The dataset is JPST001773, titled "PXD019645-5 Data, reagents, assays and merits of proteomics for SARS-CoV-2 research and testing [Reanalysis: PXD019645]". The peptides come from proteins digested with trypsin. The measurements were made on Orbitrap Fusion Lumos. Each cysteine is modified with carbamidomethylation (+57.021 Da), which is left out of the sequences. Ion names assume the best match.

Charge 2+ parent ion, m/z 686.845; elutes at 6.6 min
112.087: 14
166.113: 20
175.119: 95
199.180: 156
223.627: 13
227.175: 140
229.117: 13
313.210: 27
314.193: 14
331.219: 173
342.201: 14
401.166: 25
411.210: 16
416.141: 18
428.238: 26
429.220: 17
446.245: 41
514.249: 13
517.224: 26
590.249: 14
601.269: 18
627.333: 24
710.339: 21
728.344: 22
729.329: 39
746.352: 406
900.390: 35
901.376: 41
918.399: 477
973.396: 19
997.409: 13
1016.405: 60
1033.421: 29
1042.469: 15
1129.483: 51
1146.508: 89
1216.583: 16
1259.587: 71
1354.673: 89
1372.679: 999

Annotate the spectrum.
R-NH3 immonium (112.087); y1+ (175.119); a2+ (199.180); b2+ (227.175); internal ID (229.117); y2-H2O+ (313.210); y2-NH3+ (314.193); y2+ (331.219); internal LID (342.201); internal IDGD (401.166); y3-H2O+ (428.238); y3-NH3+ (429.220); y3+ (446.245); y5-NH3+ (601.269); b6+ (627.333); y7-H2O+ (728.344); y7-NH3+ (729.329); y7+ (746.352); y9-H2O+ (900.390); y9-NH3+ (901.376); y9+ (918.399); y10-NH3+ (1016.405); y10+ (1033.421); b11+ (1042.469); y11-NH3+ (1129.483); y11+ (1146.508); y12+ (1259.587); precursor+ (1372.679)

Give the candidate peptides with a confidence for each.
{"LLIDGDGAGDDRR": "99%"}

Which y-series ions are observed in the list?
y1, y2, y3, y7, y9, y10, y11 and y12.

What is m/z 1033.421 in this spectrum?
Identity of m/z 1033.421: y10+ - the last 10 residues (DGDGAGDDRR), charge 1+.